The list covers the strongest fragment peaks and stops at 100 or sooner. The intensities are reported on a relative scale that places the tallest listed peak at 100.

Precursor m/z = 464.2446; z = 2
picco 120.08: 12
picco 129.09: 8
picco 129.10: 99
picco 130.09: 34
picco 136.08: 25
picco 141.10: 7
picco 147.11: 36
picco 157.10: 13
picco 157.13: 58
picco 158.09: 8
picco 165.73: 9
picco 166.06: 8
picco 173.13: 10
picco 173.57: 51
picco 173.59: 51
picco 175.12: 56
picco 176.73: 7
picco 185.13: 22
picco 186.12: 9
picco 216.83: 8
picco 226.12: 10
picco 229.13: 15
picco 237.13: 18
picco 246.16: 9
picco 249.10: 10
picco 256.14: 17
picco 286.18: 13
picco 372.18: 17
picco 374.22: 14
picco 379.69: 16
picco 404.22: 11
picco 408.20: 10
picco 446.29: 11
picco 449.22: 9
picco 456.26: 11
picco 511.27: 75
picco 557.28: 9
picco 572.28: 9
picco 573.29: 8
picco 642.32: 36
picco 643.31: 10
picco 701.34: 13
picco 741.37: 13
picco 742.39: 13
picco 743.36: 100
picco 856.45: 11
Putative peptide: ALTMHQAR
ID confidence: firm, 99%
Other possibilities: none in contention
Modifications: none
Precursor error: -1.0 ppm
Bond coverage: 7 of 7
From protein: RUS family member 1 (Rusf1, Q91W34)
Protein positions: 211-218
Observed mass: 926.475 Da
Specificity: one end was not made by the enzyme
Order not shown by the fragments: none
Fragment assignments: 157.13 = a2, 158.09 = y1-NH3, 175.12 = y1, 185.13 = b2, 229.13 = y2-NH3, 246.16 = y2, 256.14 = y4^2, 286.18 = b3, 372.18 = y6^2, 374.22 = y3, 511.27 = y4, 642.32 = y5, 743.36 = y6, 856.45 = y7

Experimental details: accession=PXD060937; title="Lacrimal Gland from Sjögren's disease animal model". Taxon: Mus musculus. Recorded for this sample: material: lacrimal gland; strain: BALB/c; health: healthy control; time: 38 weeks of age; extract: urea lysate, S-Trap tryptic digest. Enzymatic digestion was performed using trypsin. Fragmentation by HCD; spectra measured on Orbitrap Fusion ETD.